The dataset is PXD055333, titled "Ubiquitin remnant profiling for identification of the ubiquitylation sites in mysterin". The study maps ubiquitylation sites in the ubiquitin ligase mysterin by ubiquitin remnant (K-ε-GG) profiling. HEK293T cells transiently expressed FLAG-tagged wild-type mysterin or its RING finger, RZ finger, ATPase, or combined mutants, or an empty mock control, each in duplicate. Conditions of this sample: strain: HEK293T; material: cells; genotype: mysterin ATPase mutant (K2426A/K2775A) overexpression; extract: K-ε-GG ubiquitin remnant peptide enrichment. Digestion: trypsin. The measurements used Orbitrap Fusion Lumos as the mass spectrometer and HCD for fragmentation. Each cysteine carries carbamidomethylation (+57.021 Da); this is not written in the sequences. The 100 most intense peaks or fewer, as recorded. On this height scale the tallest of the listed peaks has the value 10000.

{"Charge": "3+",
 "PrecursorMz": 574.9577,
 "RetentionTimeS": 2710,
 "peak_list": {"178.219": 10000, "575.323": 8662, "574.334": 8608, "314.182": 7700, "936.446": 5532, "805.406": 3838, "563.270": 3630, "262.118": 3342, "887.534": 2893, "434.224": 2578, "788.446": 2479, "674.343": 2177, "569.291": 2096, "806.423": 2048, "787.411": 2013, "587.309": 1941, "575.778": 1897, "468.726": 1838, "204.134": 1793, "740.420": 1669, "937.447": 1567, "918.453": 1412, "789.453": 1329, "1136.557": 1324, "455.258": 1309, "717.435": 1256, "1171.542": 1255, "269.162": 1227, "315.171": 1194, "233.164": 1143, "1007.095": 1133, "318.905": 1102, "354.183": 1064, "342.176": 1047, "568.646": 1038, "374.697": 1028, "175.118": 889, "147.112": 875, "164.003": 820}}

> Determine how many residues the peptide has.
The peptide is 14 residues long.

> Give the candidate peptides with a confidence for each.
KEESISLMK[GG]ETEGK 99%

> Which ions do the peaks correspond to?
y1: 147.112
y2: 204.134
y3-H2O: 315.171
y4: 434.224
y7++: 468.726
y5: 563.270
precursor-NH3+++: 569.291
b5: 587.309
b6: 674.343
b7: 787.411
y6: 805.406
b8: 918.453
y7: 936.446
y7 13C: 937.447
y9: 1136.557

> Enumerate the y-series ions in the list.
y1, y2, y4, y5, y6, y7 and y9.